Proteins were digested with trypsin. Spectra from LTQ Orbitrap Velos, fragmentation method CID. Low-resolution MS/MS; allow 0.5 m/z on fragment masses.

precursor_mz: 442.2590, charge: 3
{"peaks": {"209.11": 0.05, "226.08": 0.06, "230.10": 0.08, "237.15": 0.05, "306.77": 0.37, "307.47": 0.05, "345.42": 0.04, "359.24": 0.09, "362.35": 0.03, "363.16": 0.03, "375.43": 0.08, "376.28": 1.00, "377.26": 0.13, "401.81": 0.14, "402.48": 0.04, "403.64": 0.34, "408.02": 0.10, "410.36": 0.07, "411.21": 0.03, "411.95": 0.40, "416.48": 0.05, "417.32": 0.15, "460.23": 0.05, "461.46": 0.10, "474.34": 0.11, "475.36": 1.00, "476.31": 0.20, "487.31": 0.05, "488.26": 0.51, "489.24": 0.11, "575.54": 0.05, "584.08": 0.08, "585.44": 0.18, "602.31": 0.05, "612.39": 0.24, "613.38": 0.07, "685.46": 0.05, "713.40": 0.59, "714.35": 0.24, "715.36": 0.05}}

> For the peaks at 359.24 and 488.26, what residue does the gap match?
The two peaks differ by 129.02; this matches glutamate (E), residue mass 129.04.

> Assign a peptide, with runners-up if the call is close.
(+229.16)-EEPQHVK(+229.16) [almost certain]

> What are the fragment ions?
376.28 (y1); 475.36 (y2); 612.39 (y3); 306.77 (y3^2); 359.24 (b1); 488.26 (b2); 585.44 (b3); 713.40 (b4); 460.23 (a2); 377.26 (y1 iso1); 476.31 (y2 iso1); 489.24 (b2 iso1); 613.38 (y3 iso1); 714.35 (b4 iso1)

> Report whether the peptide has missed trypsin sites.
Missed cleavages: none.